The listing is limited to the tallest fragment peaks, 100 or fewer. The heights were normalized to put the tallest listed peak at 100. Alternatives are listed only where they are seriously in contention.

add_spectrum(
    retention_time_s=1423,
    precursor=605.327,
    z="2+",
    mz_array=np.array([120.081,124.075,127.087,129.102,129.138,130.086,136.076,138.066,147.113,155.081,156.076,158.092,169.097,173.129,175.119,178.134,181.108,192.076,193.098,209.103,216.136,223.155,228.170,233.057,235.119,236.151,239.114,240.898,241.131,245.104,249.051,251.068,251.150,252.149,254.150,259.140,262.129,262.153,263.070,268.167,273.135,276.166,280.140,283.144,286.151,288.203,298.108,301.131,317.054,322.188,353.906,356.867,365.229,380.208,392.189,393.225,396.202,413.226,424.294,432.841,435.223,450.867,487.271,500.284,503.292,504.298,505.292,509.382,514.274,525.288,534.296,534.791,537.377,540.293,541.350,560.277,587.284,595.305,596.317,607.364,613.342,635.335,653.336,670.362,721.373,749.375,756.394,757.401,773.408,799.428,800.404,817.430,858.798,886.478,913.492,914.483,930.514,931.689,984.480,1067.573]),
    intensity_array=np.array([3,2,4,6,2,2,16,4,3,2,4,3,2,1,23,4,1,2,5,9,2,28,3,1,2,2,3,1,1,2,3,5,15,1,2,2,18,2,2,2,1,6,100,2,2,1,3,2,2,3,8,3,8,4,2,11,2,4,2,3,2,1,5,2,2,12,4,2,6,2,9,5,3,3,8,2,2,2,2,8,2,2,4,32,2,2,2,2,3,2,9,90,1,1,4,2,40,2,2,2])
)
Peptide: AAHIFGVTHTR
Assignment confidence: 99%
Modifications: none
Bonds covered: 9 of 10
Protein's organism: Salpingoeca rosetta
Residues the ladder does not order: none
Labelled peaks:
ion	m/z
y1	175.119
y2	276.166
y3	413.226
y4	514.274
y5	613.342
y6	670.362
y7	817.430
y8	930.514
y9	1067.573
y9^2+	534.296
b3	280.140
b4	393.225
b5	540.293
y1-NH3	158.092
y2-NH3	259.140
y3-NH3	396.202
y6-NH3	653.336
y7-H2O	799.428
y7-NH3	800.404
y8-NH3	913.492
y9-H2O^2+	525.288
b3-H2O	262.129
a3	252.149
a4	365.229
parent-H2O^2+	596.317
internal AH-CO	181.108
internal AH	209.103
internal HI-CO	223.155
internal TH	239.114
internal HI	251.150
internal AHI	322.188
imm F	120.081

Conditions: The study examines the function and protein binding partners of the bacterial sulfonolipid IOR-1A, an inhibitor of rosette formation in the choanoflagellate Salpingoeca rosetta. Synthetic photoaffinity IOR probes were applied to live cells or lysates of S. rosetta and of the bacteria Algoriphagus machipongonensis and Echinicola pacifica. After UV crosslinking, probe-bound proteins were enriched and identified by chemical proteomics. The proteins had been digested by trypsin.